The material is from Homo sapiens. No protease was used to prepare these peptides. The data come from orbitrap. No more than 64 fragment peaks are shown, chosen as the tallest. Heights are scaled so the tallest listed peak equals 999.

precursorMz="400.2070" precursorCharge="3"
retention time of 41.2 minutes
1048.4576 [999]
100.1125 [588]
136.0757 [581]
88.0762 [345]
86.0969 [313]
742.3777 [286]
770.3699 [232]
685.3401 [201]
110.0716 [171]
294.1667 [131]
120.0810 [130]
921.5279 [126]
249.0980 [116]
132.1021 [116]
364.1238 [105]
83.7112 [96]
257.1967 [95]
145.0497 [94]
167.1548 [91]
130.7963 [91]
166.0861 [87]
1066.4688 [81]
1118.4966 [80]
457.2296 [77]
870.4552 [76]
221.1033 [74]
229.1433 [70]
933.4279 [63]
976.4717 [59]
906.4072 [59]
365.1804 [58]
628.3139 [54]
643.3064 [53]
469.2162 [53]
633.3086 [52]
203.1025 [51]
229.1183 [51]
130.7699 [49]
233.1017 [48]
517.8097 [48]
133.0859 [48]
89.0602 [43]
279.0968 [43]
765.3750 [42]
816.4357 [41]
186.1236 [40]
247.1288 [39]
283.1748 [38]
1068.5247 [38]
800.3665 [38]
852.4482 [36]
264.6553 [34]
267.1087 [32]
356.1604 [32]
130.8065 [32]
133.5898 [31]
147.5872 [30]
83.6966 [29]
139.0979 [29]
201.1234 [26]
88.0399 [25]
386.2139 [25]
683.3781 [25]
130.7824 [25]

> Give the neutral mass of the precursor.
With 1.00728 as the proton mass, (m/z − 1.00728) × 3 = 1197.599 Da.

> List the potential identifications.
RHYVGKEYF (95%)

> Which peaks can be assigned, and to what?
imm(H) at 110.0716; imm(F) at 120.0810; imm(Y) at 136.0757; b2(2+) at 147.5872; y1 at 166.0861; b3(2+) at 229.1183; b2 at 294.1667; b3 at 457.2296; y5 at 643.3064; y6 at 742.3777; b7-18 at 852.4482; b7 at 870.4552

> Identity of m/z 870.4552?
The m/z 870.4552 peak is b7, meaning the first 7 residues (RHYVGKE), charge 1+.

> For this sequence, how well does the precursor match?
The computed m/z is 400.2050; the error is therefore +5.1 ppm.